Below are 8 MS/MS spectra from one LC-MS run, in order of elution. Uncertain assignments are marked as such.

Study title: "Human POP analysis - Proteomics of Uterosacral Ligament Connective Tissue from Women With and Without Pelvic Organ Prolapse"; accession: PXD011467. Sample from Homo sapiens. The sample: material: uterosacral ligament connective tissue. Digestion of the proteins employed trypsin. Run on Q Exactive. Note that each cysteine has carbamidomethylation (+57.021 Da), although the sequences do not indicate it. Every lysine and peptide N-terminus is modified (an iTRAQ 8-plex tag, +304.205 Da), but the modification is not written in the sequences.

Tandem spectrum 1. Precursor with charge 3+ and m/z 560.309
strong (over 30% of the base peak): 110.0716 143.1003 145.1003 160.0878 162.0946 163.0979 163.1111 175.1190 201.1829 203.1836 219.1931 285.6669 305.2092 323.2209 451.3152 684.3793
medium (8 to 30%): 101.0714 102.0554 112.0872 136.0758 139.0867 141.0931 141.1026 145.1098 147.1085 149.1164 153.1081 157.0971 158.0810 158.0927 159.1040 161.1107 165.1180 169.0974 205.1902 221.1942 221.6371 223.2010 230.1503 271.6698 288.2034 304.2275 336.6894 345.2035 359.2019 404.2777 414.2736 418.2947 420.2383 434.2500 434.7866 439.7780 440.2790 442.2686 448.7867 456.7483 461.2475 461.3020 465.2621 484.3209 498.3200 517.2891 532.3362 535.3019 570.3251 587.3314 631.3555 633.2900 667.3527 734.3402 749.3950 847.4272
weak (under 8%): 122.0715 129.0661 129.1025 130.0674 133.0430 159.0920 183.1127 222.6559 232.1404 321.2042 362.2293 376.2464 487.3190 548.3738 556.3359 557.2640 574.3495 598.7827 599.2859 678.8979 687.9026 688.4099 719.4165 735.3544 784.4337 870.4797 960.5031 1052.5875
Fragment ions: 110.0716 = immonium H | 175.1190 = y1 | 285.6669 = b2 2+ | 305.2092 = whole tag | 442.2686 = b1 | 101.0714 = immonium Q | 359.2019 = b3 2+ | 461.2475 = y4 | 734.3402 = y7 | 112.0872 = immonium R-NH3 | 158.0927 = y1-NH3 | 414.2736 = a1 | 221.6371 = b1 2+ | 847.4272 = y8 | 633.2900 = y6 | 570.3251 = b2 | 232.1404 = y2 | 960.5031 = y9
Call: HQFLLTGDTQGR at M+2 (confidence 99%)
Modifications: only the fixed ones
Monoisotopic mass: 1675.8949 Da

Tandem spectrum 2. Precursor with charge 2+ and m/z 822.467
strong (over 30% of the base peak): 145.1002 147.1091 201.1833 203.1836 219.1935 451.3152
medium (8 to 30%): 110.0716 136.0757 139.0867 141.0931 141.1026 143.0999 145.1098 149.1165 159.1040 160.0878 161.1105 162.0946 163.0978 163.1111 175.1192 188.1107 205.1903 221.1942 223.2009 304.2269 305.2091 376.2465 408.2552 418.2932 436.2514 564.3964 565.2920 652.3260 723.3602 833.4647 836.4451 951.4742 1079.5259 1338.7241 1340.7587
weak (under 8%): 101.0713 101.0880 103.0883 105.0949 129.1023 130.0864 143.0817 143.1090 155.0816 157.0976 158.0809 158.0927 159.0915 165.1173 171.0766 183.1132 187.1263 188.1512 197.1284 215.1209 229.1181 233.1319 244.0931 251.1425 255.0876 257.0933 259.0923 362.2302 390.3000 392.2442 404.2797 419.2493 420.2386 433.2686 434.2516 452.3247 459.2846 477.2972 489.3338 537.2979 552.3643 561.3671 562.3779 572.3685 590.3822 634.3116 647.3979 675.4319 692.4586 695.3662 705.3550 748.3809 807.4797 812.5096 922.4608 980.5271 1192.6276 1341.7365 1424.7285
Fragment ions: 451.3152 = y1 | 305.2091 = whole tag | 436.2514 = b1 | 951.4742 = b6 | 565.2920 = b2 | 723.3602 = b4 | 652.3260 = b3 | 836.4451 = b5 | 1079.5259 = b7 | 564.3964 = y2 | 408.2552 = a1 | 675.4319 = y3-NH3 | 634.3116 = b3-H2O | 705.3550 = b4-H2O | 692.4586 = y3 | 537.2979 = a2 | 1192.6276 = b8 | 695.3662 = a4 | 101.0713 = immonium Q | 807.4797 = y4
Call: MESALDQLK at M+1 (confidence 99%)
Modifications: only the fixed ones
Monoisotopic mass: 1641.9221 Da

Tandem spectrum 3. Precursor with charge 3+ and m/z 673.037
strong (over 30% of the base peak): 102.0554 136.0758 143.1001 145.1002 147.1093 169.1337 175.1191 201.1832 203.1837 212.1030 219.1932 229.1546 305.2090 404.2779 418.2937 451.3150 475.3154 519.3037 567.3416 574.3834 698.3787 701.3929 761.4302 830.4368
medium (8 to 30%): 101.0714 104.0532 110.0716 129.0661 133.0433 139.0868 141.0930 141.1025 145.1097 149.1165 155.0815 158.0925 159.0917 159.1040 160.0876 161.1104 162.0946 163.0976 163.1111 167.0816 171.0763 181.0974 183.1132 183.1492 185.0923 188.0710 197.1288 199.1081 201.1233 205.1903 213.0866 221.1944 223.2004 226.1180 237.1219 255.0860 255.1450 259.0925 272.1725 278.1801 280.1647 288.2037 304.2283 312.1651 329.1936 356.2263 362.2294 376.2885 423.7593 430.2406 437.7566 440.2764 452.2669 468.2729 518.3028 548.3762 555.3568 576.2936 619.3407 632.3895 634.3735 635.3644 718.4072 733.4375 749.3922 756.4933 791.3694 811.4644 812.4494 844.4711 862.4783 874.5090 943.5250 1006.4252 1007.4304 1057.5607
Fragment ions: 404.2779 = b1 | 519.3037 = b2 | 175.1191 = y1 | 701.3929 = y7 | 761.4302 = b4 | 102.0554 = immonium E | 830.4368 = y8 | 632.3895 = b3 | 619.3407 = y12-H2O 2+ | 862.4783 = b5 | 272.1725 = y2 | 255.1450 = y2-NH3 | 943.5250 = y9 | 158.0925 = y1-NH3 | 329.1936 = y3 | 844.4711 = b5-H2O | 749.3922 = y14 2+ | 430.2406 = y4 | 312.1651 = y3-NH3 | 376.2885 = a1 | 733.4375 = a4 | 1057.5607 = y10
Call: VDIETPNLEGTLTGPR at M+1 (confidence 99%)
Modifications: only the fixed ones
Monoisotopic mass: 2015.0842 Da

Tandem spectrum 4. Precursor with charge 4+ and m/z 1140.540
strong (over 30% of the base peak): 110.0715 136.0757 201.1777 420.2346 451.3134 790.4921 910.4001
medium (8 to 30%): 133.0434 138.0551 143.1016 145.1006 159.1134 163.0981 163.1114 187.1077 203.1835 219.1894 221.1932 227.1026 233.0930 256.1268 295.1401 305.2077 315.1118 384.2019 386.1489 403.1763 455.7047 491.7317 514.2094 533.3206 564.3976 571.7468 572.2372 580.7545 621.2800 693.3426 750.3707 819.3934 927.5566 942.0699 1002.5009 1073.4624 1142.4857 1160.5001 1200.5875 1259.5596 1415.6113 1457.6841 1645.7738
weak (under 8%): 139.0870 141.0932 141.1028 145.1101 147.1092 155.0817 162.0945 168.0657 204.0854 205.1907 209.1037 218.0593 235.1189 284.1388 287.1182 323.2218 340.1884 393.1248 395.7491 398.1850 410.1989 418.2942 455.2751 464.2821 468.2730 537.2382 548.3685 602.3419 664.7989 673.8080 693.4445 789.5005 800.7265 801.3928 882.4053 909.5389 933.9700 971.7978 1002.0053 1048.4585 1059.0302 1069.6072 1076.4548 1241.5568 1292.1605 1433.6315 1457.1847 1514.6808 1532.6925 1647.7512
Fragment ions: 790.4921 = y4 | 110.0715 = immonium H | 136.0757 = immonium Y | 420.2346 = b1 | 451.3134 = y1 | 910.4001 = b5 | 1142.4857 = b7-H2O | 693.3426 = b3 | 533.3206 = b2 | 564.3976 = y2 | 1073.4624 = b6 | 315.1118 = PGC internal | 1160.5001 = b7 | 386.1489 = PGCA internal | 750.3707 = b4 | 1200.5875 = y18 2+ | 133.0434 = immonium C(cam) | 927.5566 = y5 | 1259.5596 = b8 | 1457.6841 = y23 2+ isotope | 1645.7738 = b12 | 159.1134 = SV-CO internal | 1415.6113 = b10-H2O | 1002.5009 = y15 2+ isotope | 187.1077 = SV internal | 227.1026 = PE internal | 1532.6925 = b11 | 395.7491 = y4 2+ | 455.2751 = y5-H2O 2+ | 218.0593 = CG internal | 1514.6808 = b11-H2O | 235.1189 = HP internal | 155.0817 = PG internal | 1002.0053 = y15 2+ | 693.4445 = y3 | 800.7265 = y18 3+ | 1241.5568 = b8-H2O | 464.2821 = y5 2+ | 1457.1847 = y23 2+ | 909.5389 = y5-H2O | 971.7978 = y23 3+ | 1069.6072 = y7 | 284.1388 = PW internal | 209.1037 = AH internal | 882.4053 = a5 | 1059.0302 = y16 2+ | 1433.6315 = b10
Call: DLCGCYSVSSVLPGCAQPWNHGETFTCTAAHPELK at M+1 (confidence 95%)
Modifications: only the fixed ones
Monoisotopic mass: 4557.1435 Da

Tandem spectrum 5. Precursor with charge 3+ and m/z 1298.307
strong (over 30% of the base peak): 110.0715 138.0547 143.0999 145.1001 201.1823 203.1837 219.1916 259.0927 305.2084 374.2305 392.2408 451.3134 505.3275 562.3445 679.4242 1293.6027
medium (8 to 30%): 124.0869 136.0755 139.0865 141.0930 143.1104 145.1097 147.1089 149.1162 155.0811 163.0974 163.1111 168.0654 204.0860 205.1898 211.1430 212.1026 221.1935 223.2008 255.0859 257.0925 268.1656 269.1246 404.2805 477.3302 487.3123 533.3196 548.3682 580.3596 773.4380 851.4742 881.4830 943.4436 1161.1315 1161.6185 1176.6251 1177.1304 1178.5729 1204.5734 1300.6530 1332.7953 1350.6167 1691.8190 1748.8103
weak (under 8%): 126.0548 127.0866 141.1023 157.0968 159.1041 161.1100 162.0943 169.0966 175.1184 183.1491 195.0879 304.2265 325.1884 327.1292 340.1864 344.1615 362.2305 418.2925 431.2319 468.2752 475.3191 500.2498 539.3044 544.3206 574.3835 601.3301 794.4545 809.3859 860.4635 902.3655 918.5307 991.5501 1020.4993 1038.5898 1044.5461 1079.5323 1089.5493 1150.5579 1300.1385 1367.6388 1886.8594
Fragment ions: 110.0715 = immonium H | 451.3134 = y1 | 392.2408 = b1 | 562.3445 = b3 | 1293.6027 = b10 | 305.2084 = whole tag | 505.3275 = b2 | 679.4242 = y3 | 1178.5729 = b9 | 580.3596 = y2 | 136.0755 = immonium Y | 1748.8103 = y12 | 212.1026 = GPG internal | 487.3123 = b2-H2O | 773.4380 = b5 | 268.1656 = LGP internal | 881.4830 = y5 | 943.4436 = y13 2+ | 1204.5734 = y7 | 1350.6167 = b11 | 477.3302 = a2 | 269.1246 = GPN internal | 1691.8190 = y11 | 860.4635 = b6 | 1367.6388 = y8 | 1044.5461 = y6 | 327.1292 = N[Deamidated]GPG internal | 1300.1385 = y20 2+ | 1020.4993 = b7 | 794.4545 = y4
Call: SLGPNSCSAN[Deamidated]GPGLYLIHGPNLYCYSDVEK at M+1 (confidence 90%)
Modifications: deamidation on N10
Monoisotopic mass: 3890.9069 Da

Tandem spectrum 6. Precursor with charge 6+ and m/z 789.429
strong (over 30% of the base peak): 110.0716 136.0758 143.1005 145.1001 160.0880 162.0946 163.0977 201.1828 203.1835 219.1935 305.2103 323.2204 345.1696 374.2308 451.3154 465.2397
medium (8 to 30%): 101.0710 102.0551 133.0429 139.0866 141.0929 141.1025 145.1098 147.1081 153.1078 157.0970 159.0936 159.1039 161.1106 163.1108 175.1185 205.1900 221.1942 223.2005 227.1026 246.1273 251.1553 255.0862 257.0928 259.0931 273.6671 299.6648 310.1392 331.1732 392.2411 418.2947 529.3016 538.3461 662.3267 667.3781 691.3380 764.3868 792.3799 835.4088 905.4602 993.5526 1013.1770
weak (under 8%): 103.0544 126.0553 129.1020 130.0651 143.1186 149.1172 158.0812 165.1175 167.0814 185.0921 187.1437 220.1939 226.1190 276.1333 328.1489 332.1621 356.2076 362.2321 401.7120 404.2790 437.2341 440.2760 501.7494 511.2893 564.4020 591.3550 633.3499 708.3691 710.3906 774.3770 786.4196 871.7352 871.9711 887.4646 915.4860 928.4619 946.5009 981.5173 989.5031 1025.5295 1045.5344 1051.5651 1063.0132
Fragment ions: 110.0716 = immonium H | 451.3154 = y1 | 345.1696 = b3 2+ | 305.2103 = whole tag | 133.0429 = immonium C(cam) | 392.2411 = b1 | 529.3016 = b2 | 102.0551 = immonium E | 437.2341 = b5 2+ | 1051.5651 = y13-H2O 2+ | 946.5009 = parent 5+ | 981.5173 = b12 2+ | 511.2893 = b2-H2O | 501.7494 = b6 2+ | 401.7120 = b4 2+
Call: SHCIAEVEKDAIPENLPPLTADFAEDKDVCK at M+3 (confidence 45%); else SHCIAEVEKDAIPEN[Deamidated]LPPLTADFAEDKDVCK at M+2 (confidence 5%)
The extra dalton could be deamidation or an isotope peak.

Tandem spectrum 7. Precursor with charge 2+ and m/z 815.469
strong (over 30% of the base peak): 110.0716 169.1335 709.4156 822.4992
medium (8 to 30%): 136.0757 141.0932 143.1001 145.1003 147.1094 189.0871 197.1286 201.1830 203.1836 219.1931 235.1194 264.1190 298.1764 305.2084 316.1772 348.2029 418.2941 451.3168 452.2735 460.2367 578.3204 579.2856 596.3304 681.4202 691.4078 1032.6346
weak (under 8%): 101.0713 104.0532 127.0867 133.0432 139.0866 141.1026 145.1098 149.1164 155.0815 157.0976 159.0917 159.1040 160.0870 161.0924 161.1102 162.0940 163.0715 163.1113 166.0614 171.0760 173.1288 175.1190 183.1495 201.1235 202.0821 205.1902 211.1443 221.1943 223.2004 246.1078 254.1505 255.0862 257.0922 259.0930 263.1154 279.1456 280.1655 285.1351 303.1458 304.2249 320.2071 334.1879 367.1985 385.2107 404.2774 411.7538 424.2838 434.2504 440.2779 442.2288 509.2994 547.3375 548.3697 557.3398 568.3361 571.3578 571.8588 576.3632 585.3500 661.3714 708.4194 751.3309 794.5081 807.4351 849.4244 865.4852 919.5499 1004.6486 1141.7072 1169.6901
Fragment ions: 110.0716 = immonium H | 822.4992 = b5 | 169.1335 = PV-CO internal | 709.4156 = b4 | 197.1286 = PV internal | 596.3304 = b3 | 1032.6346 = b7 | 452.2735 = b1 | 298.1764 = PVT internal | 264.1190 = y3 | 235.1194 = HP internal | 189.0871 = TS internal | 460.2367 = y5 | 305.2084 = whole tag | 691.4078 = b4-H2O | 681.4202 = a4 | 579.2856 = y6-H2O | 348.2029 = PIH internal | 578.3204 = b3-H2O | 201.1235 = SL internal | 509.2994 = b2 | 919.5499 = b6 | 183.1495 = LP-CO internal | 794.5081 = a5 | 585.3500 = b8 2+ | 442.2288 = y5-H2O | 424.2838 = a1 | 163.0715 = y2 | 280.1655 = PVT-H2O internal | 568.3361 = a3 | 807.4351 = y8 | 211.1443 = LP internal | 171.0760 = TS-H2O internal | 334.1879 = HPV internal | 246.1078 = y3-H2O | 161.0924 = TS-CO internal | 1169.6901 = b8 | 173.1288 = SL-CO internal
Call: FGSLLPIHPVTSG at M+1 (confidence 99%)
Modifications: only the fixed ones
Monoisotopic mass: 1627.9240 Da

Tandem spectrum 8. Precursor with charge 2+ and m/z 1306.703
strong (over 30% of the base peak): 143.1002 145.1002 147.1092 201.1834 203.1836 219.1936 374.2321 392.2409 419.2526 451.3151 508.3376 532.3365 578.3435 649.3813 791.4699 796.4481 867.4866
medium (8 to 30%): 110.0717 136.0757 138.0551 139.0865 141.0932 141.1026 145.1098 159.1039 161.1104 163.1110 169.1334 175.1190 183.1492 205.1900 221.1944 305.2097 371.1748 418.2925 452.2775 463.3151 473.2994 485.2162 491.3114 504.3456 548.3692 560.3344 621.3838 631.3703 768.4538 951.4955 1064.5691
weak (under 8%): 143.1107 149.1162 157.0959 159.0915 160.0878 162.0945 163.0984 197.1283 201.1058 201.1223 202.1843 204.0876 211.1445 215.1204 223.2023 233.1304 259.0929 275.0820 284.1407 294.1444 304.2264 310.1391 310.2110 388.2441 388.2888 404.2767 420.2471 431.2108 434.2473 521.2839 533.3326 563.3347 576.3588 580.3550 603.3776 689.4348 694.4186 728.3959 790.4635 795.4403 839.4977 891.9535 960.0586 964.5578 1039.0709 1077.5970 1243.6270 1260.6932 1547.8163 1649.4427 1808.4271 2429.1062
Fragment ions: 392.2409 = b1 | 791.4699 = y4 | 796.4481 = b5 | 867.4866 = b6 | 649.3813 = b4 | 451.3151 = y1 | 508.3376 = y2 | 578.3435 = b3 | 305.2097 = whole tag | 631.3703 = b4-H2O | 491.3114 = b2 | 768.4538 = a5 | 560.3344 = b3-H2O | 473.2994 = b2-H2O | 951.4955 = y5 | 621.3838 = a4 | 463.3151 = a2 | 371.1748 = PIC internal | 485.2162 = PICN internal | 1260.6932 = y8 | 159.0915 = immonium W | 694.4186 = y3 | 310.2110 = PVL internal | 1547.8163 = b12
Call: SVSAFAPICNPVLCPWGK at M+1 (confidence 99%)
Modifications: only the fixed ones
Monoisotopic mass: 2610.3912 Da